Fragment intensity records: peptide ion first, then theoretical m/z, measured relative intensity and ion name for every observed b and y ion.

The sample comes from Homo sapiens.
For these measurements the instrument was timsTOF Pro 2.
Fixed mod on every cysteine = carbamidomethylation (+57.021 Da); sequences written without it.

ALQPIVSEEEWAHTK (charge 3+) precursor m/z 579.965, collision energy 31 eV
[385.219 100] (y3)
[456.257 92] (y4)
[1215.564 66] (y10)
[642.336 62] (y5)
[1029.464 58] (y8)
[713.354 53] (y12(2+))
[608.286 53] (y10(2+))
[967.509 52] (b9)
[1116.496 50] (y9)
[771.378 40] (y6)
[900.421 38] (y7)
[313.187 35] (b3)

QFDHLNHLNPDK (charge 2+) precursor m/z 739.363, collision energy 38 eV
[359.193 100] (y3)
[473.235 93] (y4)
[755.347 83] (b6)
[1005.490 79] (b8)
[1202.591 79] (y10)
[641.304 71] (b5)
[837.421 65] (y7)
[1087.564 63] (y9)
[586.320 54] (y5)
[892.406 49] (b7)
[391.161 43] (b3)
[723.378 43] (y6)
[1349.660 41] (y11)
[950.505 38] (y8)
[1119.533 13] (b9)

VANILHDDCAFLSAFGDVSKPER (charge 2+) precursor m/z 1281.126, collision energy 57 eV
[763.410 100] (b7)
[878.437 95] (b8)
[887.458 83] (y8)
[1256.573 79] (b11)
[715.410 56] (y6)
[1192.596 55] (y11)
[648.383 51] (b6)
[1456.689 23] (b13)
[616.341 10] (y5)

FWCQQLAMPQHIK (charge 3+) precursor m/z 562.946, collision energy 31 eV
[622.367 100] (y5)
[622.244 49] (b4)
[397.256 38] (y3)
[750.303 36] (b5)
[311.687 32] (y5(2+))
[753.408 20] (y6)
[824.445 20] (y7)
[937.529 19] (y8)
[1065.587 16] (y9)
[863.387 14] (b6)
[934.424 13] (b7)

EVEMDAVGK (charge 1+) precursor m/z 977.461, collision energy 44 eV
[774.334 100] (b7)
[489.267 75] (y5)
[675.265 66] (b6)
[831.355 54] (b8)
[848.418 46] (y8)
[620.307 31] (y6)
[604.228 26] (b5)

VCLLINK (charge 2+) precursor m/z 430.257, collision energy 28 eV
[374.240 100] (y3)
[373.190 91] (b3)
[760.439 85] (y6)
[261.156 74] (y2)
[260.106 61] (b2)
[487.324 59] (y4)
[600.408 56] (y5)